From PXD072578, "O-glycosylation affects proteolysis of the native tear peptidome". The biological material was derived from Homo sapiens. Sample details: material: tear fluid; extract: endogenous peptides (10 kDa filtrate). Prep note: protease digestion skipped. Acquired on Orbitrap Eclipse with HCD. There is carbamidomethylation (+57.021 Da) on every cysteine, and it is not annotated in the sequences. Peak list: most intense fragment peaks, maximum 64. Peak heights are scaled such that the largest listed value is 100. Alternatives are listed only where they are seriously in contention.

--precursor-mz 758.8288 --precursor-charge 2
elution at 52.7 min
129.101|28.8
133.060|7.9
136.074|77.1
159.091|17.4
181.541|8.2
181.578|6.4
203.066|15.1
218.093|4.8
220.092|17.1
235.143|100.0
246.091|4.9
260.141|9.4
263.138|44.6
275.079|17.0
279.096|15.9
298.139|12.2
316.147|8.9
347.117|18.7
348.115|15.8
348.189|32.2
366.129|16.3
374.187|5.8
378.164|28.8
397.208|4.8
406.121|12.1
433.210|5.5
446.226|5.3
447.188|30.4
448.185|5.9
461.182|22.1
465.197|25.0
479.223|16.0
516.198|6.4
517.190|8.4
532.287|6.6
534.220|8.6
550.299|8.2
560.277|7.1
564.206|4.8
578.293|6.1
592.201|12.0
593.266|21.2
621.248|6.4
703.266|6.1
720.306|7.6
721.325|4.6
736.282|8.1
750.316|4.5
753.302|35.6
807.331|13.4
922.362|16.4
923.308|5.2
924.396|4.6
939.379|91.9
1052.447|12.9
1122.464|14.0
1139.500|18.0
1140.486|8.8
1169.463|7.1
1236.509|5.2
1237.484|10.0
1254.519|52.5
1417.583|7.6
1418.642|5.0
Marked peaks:
y(1): 133.060
Imm-Y: 136.074
Imm-W: 159.091
y(2)-NH3: 203.066
int NM-CO: 218.093
y(2): 220.092
a(2): 235.143
int NM: 246.091
int MK: 260.141
b(2): 263.138
int CN: 275.079
int YD: 279.096
int DSI-H2O: 298.139
int DSI: 316.147
int WC: 347.117
int YDS-H2O: 348.115
y(3): 348.189
int YDS: 366.129
int NMK: 374.187
b(3): 378.164
int CNM: 406.121
b(4)-H2O: 447.188
y(7)-H2O²⁺: 461.182
b(4): 465.197
y(4): 479.223
b(5)-H2O: 560.277
b(5): 578.293
int WCNM: 592.201
y(5): 593.266
y(6)-NH3: 736.282
precursor-NH3²⁺: 750.316
y(6): 753.302
y(7)-NH3: 922.362
b(7): 924.396
y(7): 939.379
y(8): 1052.447
y(9)-NH3: 1122.464
y(9): 1139.500
b(9): 1169.463
y(10)-H2O: 1236.509
y(10)-NH3: 1237.484
y(10): 1254.519
y(11): 1417.583
Suggested sequence: VYDSIWCNMKSN - 99%
PTMs: only the fixed ones
Elemental formula: C65H97N17O21S2
Calculated monoisotopic mass: 1515.6486 Da
Intensity explained: 85%
Cleavages seen: 11 of 11
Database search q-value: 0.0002
From protein: Mammaglobin-B (SCGB2A1, O75556)
Location: 84-95
Protein's organism: Homo sapiens
Measured neutral mass: 1515.643 Da
Residues the ladder does not order: none